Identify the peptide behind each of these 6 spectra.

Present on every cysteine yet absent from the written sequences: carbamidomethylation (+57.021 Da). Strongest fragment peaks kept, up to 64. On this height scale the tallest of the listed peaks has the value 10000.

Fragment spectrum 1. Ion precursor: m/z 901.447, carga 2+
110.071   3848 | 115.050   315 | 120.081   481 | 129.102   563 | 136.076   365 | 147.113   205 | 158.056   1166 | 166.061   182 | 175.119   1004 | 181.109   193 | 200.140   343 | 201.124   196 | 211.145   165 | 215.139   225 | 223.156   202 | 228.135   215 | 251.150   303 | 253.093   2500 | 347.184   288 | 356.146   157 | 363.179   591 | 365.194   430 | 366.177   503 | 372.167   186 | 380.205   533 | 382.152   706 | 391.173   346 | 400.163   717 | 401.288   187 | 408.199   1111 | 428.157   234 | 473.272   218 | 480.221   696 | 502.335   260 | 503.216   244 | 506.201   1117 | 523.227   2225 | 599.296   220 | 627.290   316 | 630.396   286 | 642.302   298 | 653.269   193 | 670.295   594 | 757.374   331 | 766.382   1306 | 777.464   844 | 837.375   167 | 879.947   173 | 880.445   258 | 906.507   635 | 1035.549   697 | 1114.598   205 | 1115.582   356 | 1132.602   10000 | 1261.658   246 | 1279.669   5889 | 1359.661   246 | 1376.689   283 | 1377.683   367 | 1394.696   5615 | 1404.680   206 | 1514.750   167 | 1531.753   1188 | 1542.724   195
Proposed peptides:
  [+42.0106]-N[+0.9840]IHDFPEEFQTLIR: 0.90
Modified residues: acetylation on the N-terminus and deamidation on N1 | Elemental formula: C82H120N20O26 | Order taken from the database: N1-I2
Peak identities:
  1132.602 y9
  1279.669 y10
  1394.696 y11
  110.071 immonium H
  253.093 internal-HD
  766.382 y12^2
  1531.753 y12
  175.119 y1
  777.464 y6
  400.163 internal-HDF
  1035.549 y8
  906.507 y7
  366.177 internal-IHD
  120.081 immonium F
  1377.683 y11-17
  1115.582 y9-17
  757.374 y12-18^2
  251.150 internal-IH
  630.396 y5
  1376.689 y11-18
  502.335 y4
  1261.658 y10-18
  503.216 internal-FPEE
  215.139 internal-TL
  1114.598 y9-18
  223.156 internal-IH-28
  401.288 y3
  356.146 internal-PEE

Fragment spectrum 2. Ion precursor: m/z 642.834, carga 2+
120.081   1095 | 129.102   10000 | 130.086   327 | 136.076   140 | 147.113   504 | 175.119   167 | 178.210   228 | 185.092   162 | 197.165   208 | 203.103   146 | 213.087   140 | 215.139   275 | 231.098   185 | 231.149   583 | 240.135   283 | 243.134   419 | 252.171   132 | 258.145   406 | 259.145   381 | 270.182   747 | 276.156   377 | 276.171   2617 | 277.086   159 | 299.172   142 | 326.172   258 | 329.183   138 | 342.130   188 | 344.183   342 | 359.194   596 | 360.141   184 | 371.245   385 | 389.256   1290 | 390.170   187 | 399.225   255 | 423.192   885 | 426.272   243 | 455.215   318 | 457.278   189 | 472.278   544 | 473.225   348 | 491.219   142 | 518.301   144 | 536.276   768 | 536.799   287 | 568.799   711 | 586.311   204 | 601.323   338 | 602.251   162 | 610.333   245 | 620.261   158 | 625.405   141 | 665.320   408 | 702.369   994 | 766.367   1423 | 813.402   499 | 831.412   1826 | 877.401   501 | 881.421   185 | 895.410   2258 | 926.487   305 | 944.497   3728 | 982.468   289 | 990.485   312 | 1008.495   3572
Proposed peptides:
  FKIETELM[+15.9949]EK as its M+1 isotope: 0.99
Modified residues: oxidation on M8 | Elemental formula: C57H94N12O19S | Order taken from the database: none
Peak identities:
  129.102 y1-18
  944.497 y8-64
  276.171 b2
  895.410 y7
  831.412 y7-64
  766.367 y6
  389.256 b3
  120.081 immonium F
  702.369 y6-64
  423.192 y3
  536.276 y4
  568.799 y9^2
  359.194 y3-64
  472.278 y4-64
  147.113 y1
  877.401 y7-18
  243.134 internal-IE
  665.320 y5
  258.145 y2-18
  371.245 b3-18
  259.145 b2-17
  276.156 y2
  473.225 internal-IETE
  344.183 internal-IET
  601.323 y5-64
  130.086 y1-17
  536.799 y9-64^2
  215.139 internal-IE-28
  326.172 internal-IET-18
  610.333 precursor-64^2
  342.130 internal-ETE-18
  390.170 internal-ELM[+15.9949]
  231.098 internal-ET
  360.141 internal-ETE
  277.086 internal-M[+15.9949]E
  203.103 internal-ET-28
  518.301 b4
  491.219 internal-TELM[+15.9949]
  213.087 internal-ET-18

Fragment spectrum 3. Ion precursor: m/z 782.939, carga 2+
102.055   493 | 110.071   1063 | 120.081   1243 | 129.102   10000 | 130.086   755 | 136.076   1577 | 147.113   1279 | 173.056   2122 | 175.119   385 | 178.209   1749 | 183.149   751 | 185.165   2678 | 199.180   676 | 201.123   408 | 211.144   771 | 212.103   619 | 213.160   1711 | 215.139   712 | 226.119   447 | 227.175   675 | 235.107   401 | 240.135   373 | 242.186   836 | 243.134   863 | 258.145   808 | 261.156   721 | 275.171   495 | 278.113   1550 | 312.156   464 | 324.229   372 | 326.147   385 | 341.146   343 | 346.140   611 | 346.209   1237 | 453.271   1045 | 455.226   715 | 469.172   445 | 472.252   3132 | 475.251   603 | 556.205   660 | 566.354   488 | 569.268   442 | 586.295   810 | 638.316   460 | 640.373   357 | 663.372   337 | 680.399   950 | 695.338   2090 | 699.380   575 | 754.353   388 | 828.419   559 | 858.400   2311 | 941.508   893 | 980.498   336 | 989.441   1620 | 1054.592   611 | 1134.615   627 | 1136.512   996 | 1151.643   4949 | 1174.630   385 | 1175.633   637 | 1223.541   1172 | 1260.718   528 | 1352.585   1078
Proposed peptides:
  [+42.0106]-EIKPILELNPNNK as its M+1 isotope: 0.99
Modified residues: acetylation on the N-terminus | Elemental formula: C70H118N18O22 | Order taken from the database: E1-I2, P10-N11
Peak identities:
  129.102 y1-18
  1151.643 y10
  472.252 y4
  147.113 y1
  453.271 internal-PILE
  680.399 internal-PILELN
  941.508 y8
  586.295 y5
  130.086 y1-17
  261.156 y2
  455.226 y4-17
  1134.615 y10-17
  1054.592 y9
  699.380 y6
  828.419 y7
  102.055 immonium E
  566.354 internal-PILEL
  569.268 y5-17
  326.147 internal-NPN
  324.229 internal-PIL
  640.373 y11^2

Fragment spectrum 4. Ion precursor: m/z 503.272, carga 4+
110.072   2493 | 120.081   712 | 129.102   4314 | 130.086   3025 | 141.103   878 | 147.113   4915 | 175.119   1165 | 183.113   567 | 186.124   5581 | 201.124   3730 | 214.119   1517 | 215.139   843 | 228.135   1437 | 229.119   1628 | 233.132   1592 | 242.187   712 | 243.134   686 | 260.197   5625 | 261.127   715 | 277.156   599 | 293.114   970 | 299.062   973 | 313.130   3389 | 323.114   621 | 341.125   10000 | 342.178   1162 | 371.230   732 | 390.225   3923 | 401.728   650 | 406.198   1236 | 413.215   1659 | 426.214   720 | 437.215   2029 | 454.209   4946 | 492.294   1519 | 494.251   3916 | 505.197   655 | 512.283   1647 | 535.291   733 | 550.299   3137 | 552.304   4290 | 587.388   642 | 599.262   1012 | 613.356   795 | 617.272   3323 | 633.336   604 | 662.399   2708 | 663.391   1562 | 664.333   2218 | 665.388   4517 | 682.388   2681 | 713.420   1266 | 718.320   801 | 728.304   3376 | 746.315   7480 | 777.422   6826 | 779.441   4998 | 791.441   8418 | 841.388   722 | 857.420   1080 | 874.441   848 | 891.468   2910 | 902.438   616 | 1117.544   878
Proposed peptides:
  M[+15.9949]LEDIKLEEIPGIVHEK as its M+1 isotope: 0.99
Modified residues: oxidation on M1 | Elemental formula: C89H149N21O29S | Order taken from the database: M1-L2, E3-D4, I5-E9, G12-I13, H15-E16
Peak identities:
  779.441 y7
  147.113 y1
  129.102 y1-18
  390.225 y7^2
  130.086 y1-17
  682.388 y6
  110.072 immonium H
  413.215 y3
  512.283 y4
  233.132 a2
  228.135 y6^3
  1117.544 b9
  371.230 internal-KLE
  261.127 b2
  505.197 b4
  633.336 internal-PGIVHE

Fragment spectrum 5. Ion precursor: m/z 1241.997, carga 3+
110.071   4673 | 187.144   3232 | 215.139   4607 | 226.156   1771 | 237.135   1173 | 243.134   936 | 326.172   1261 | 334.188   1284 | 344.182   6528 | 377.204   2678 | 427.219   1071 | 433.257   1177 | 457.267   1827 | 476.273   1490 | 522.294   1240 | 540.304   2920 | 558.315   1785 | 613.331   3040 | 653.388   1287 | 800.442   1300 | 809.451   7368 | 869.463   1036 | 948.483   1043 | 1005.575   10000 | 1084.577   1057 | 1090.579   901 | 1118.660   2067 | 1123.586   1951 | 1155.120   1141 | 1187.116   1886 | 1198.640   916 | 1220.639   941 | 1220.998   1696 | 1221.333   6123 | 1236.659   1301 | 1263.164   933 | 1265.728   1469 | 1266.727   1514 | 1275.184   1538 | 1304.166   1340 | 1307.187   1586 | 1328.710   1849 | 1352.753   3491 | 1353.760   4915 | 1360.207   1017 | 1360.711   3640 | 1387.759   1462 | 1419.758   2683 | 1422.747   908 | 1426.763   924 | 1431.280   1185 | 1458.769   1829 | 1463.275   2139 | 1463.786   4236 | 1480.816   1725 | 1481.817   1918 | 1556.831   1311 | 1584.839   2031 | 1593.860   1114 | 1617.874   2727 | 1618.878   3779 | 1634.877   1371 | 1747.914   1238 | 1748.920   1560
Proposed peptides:
  TLEITLESPKPYFIDM[+15.9949]LVHQSFIPVPVHVTEK: 0.99
Modified residues: oxidation on M16 | Elemental formula: C174H271N39O49S | Order taken from the database: T1-L2, L6-E7, S8-D15, M16-V18, P24-V25, P26-V27, T30-K32
Peak identities:
  1005.575 y9
  809.451 y7
  344.182 b3
  1353.760 y12 13C
  110.071 immonium H
  215.139 b2
  1463.786 y13-17
  1618.878 y14 13C
  1352.753 y12
  187.144 a2
  613.331 y5
  540.304 b5-18
  1617.874 y14
  377.204 y3
  1118.660 y10
  1481.817 y13 13C
  457.267 b4
  558.315 b5
  226.156 internal-PK
  1480.816 y13
  1748.920 b15 13C
  1266.727 y11 13C
  476.273 y4
  1265.728 y11
  800.442 b7
  653.388 b6-18
  334.188 internal-PVH
  326.172 b3-18
  1747.914 b15
  433.257 internal-VPVH
  237.135 internal-VH
  427.219 internal-LESP
  869.463 b8-18
  1360.207 b23^2
  243.134 internal-LE

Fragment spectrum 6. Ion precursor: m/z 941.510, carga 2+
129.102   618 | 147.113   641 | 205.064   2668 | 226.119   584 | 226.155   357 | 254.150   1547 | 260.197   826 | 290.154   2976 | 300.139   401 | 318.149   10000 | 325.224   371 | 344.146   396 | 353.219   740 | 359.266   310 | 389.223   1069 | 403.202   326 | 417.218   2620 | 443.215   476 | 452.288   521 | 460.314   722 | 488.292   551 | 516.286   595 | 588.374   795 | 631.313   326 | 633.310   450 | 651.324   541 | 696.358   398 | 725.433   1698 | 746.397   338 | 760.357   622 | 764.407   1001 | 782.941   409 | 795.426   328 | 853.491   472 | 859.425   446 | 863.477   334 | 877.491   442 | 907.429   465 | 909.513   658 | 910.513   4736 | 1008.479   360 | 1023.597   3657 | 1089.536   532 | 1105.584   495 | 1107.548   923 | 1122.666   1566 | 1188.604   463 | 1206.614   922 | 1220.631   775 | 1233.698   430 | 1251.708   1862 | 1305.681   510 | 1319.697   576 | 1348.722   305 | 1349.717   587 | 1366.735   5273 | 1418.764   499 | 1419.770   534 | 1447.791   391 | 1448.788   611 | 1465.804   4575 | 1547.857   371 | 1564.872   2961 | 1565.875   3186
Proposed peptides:
  M[+15.9949]GIVVDEVLGQHQTVIK: 0.99
Modified residues: oxidation on M1 | Elemental formula: C82H140N22O26S | Order taken from the database: M1-G2
Peak identities:
  318.149 b3
  1366.735 y12
  910.513 y8
  1465.804 y13
  1023.597 y9
  1565.875 y14 13C
  290.154 a3
  1564.872 y14
  205.064 b2
  417.218 b4
  1251.708 y11
  725.433 y6
  1122.666 y10
  254.150 b3-64
  389.223 a4
  260.197 y2
  588.374 y5
  353.219 b4-64
  460.314 y4
  909.513 precursor-64^2
  147.113 y1
  760.357 b7
  129.102 y1-18
  1448.788 y13-17
  516.286 b5
  1349.717 y12-17
  488.292 a5
  452.288 b5-64
  443.215 internal-VVDE
  853.491 y7
  859.425 b8
  1233.698 y11-18
  782.941 y14^2
  300.139 b3-18
  696.358 b7-64
  344.146 internal-VDE
  1447.791 y13-18
  1547.857 y14-17
  795.426 b8-64
  631.313 b6
  359.266 y3
  1348.722 y12-18

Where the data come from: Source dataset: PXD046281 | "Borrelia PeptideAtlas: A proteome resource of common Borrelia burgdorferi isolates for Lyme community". The sample derives from Borreliella burgdorferi.